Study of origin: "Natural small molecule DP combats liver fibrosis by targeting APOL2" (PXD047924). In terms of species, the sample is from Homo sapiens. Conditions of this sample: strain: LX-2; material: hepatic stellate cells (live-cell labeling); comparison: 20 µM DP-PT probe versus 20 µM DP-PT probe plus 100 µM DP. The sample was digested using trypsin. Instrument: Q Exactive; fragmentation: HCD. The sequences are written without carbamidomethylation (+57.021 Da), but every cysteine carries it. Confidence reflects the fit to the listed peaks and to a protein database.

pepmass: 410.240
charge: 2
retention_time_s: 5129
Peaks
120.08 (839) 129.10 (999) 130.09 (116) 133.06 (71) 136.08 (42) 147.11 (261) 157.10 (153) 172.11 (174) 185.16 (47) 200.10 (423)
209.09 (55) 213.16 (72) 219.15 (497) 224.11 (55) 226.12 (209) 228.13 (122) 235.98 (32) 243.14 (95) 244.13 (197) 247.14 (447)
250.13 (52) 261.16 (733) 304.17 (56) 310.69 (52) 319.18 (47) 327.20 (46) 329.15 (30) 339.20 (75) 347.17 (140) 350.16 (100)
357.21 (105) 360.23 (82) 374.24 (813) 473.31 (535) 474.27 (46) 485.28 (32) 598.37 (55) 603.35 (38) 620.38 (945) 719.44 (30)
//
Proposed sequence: [+43.0058]-GVFVLNK (0.90)
Modified residues: carbamylation on the N-terminus; Formula: C38H62N10O10; Cleavages seen: 6 of 6; Order taken from the database: none
What each peak is:
  147.11 y1
  261.16 y2
  374.24 y3
  473.31 y4
  620.38 y5
  310.69 y5(2+)
  719.44 y6
  360.23 y6(2+)
  200.10 b2
  347.17 b3
  129.10 y1-H2O
  130.09 y1-NH3
  243.14 y2-H2O
  244.13 y2-NH3
  357.21 y3-NH3
  603.35 y5-NH3
  172.11 a2
  319.18 a3
  185.16 int(VL-CO)
  213.16 int(VL)
  219.15 int(VF-CO)
  228.13 int(LN)
  247.14 int(VF)
  327.20 int(VLN)
  474.27 int(FVLN)
  120.08 immonium F